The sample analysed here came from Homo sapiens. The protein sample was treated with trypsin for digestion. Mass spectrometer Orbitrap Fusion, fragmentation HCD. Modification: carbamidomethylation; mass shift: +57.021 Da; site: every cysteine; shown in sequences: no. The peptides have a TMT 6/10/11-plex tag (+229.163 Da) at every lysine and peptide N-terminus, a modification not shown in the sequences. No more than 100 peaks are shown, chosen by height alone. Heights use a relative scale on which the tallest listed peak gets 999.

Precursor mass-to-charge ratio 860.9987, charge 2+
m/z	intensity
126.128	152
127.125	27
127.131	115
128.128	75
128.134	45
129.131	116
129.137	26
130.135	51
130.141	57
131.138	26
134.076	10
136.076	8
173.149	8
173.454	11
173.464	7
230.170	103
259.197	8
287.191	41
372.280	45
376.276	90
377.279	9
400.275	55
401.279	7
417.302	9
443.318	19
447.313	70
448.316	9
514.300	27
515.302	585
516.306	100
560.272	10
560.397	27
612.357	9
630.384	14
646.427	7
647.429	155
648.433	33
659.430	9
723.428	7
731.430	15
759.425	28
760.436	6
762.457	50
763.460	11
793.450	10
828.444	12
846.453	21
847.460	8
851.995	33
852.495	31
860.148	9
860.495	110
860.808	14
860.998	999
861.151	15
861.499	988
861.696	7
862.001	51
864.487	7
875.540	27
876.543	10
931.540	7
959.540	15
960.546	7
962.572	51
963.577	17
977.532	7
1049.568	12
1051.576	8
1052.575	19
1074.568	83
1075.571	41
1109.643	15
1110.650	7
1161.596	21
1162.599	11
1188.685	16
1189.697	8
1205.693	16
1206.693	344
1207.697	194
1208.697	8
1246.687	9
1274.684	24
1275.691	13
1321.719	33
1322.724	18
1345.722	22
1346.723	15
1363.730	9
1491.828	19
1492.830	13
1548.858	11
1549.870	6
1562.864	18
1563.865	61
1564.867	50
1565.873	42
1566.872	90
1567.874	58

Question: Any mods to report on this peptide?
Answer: None to report.

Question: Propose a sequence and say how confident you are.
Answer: GIDPFSLDSLAK
Match probability: 0.99

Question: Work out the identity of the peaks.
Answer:
reporter ion: 126.128
reporter ion: 127.125
reporter ion: 127.131
reporter ion: 128.128
reporter ion: 128.134
reporter ion: 129.131
reporter ion: 129.137
reporter ion: 130.135
reporter ion: 130.141
reporter ion: 131.138
intact tag: 230.170
a1: 259.197
b1: 287.191
a2: 372.280
y1: 376.276
y1 isotope: 377.279
b2: 400.275
b2 isotope: 401.279
y2: 447.313
y2 isotope: 448.316
b3: 515.302
b3 isotope: 516.306
PFSLD internal: 560.272
y3: 560.397
b4: 612.357
y4: 647.429
y4 isotope: 648.433
a5: 731.430
b5: 759.425
y5: 762.457
y5 isotope: 763.460
b6-H2O: 828.444
b6: 846.453
b6 isotope: 847.460
prec-H2O^2+: 851.995
prec-H2O^2+ isotope: 852.495
prec^2+: 860.998
prec^2+ isotope: 861.499
prec^2+ 2nd isotope: 862.001
y6: 875.540
y6 isotope: 876.543
a7: 931.540
b7: 959.540
b7 isotope: 960.546
y7: 962.572
y7 isotope: 963.577
b8: 1074.568
b8 isotope: 1075.571
y8: 1109.643
y8 isotope: 1110.650
b9: 1161.596
b9 isotope: 1162.599
y9-H2O: 1188.685
y9-H2O isotope: 1189.697
y9: 1206.693
y9 isotope: 1207.697
y9 2nd isotope: 1208.697
a10: 1246.687
b10: 1274.684
b10 isotope: 1275.691
y10: 1321.719
y10 isotope: 1322.724
b11: 1345.722
b11 isotope: 1346.723

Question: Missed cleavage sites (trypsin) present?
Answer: No, none.